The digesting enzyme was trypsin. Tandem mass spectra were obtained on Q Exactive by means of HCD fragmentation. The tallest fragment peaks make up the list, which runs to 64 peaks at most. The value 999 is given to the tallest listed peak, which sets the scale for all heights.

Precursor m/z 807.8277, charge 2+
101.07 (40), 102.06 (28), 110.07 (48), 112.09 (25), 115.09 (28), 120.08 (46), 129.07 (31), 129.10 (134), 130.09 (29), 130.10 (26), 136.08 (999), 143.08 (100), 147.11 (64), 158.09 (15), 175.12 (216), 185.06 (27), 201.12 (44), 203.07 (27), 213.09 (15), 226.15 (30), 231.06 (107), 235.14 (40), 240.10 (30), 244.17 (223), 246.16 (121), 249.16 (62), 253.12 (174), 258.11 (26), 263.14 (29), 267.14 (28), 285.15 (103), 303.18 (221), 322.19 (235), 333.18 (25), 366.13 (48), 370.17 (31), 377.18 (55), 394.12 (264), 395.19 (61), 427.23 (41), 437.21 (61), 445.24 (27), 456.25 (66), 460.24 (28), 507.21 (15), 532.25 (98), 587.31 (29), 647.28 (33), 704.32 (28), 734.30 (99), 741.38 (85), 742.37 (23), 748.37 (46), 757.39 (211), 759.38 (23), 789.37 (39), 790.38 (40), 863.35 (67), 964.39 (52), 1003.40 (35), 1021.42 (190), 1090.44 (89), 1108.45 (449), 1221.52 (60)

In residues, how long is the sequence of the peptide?
15 amino acid residues.

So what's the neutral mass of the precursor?
Neutral mass: 1613.641 Da; formula: (m/z − 1.00728) × 2.

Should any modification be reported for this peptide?
No.

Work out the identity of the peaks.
{"internal GA-CO": 101.07, "Imm-E": 102.06, "Imm-R-NH3": 112.09, "internal GA": 129.07, "Imm-Y": 136.08, "y1-NH3": 158.09, "y1": 175.12, "internal IS": 201.12, "a2": 203.07, "b2": 231.06, "y2": 246.16, "y3": 303.18, "a3": 366.13, "b3": 394.12, "b4": 507.21, "y5": 532.25, "y6": 647.28, "y8": 863.35, "y9": 964.39, "y10-H2O": 1003.40, "y10": 1021.42, "y11-H2O": 1090.44, "y11": 1108.45, "y12": 1221.52}

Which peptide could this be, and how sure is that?
DDYISGTESDNDGAR
Confidence in the match: 99%

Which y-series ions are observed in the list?
y1, y2, y3, y5, y6, y8, y9, y10, y11 and y12.

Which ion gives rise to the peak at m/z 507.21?
m/z 507.21: b4, the first 4 residues (DDYI), charge 1+.

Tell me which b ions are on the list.
b2, b3 and b4.